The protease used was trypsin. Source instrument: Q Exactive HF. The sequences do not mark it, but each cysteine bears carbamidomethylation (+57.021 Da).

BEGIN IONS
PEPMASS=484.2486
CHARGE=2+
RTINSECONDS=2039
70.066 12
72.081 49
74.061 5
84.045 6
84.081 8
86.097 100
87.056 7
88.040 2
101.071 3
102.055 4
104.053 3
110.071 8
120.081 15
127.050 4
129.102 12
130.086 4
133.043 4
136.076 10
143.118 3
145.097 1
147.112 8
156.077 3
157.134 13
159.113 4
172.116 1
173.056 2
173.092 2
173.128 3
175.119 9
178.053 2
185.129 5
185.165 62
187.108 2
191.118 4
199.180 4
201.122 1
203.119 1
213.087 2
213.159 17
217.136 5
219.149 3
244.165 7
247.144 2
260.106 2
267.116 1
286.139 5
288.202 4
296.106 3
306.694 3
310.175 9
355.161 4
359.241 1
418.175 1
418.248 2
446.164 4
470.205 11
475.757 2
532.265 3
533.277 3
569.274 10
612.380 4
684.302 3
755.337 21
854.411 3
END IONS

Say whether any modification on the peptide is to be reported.
None.

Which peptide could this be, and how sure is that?
LVADVCYK, near certain, 99%

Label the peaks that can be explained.
86.10 [immonium L/I], 185.17 [a(2)], 72.08 [immonium V], 755.34 [y(6)], 213.16 [b(2)], 129.10 [y(1)-H2O], 470.21 [y(3)], 136.08 [immonium Y], 569.27 [y(4)], 310.18 [y(2)], 84.08 [immonium K-NH3], 147.11 [y(1)], 286.14 [VAD internal], 130.09 [y(1)-NH3], 133.04 [immonium C(cam)], 684.30 [y(5)], 854.41 [y(7)], 260.11 [VC internal], 88.04 [immonium D]

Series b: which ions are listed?
b2.

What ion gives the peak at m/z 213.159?
The ion observed at m/z 213.159 is b(2). It represents the first 2 residues (LV), charge 1+.

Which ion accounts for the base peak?
The peak at m/z 86.097 is assigned to immonium L/I, which represents the immonium ion of leucine or isoleucine.

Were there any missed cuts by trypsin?
No site was missed.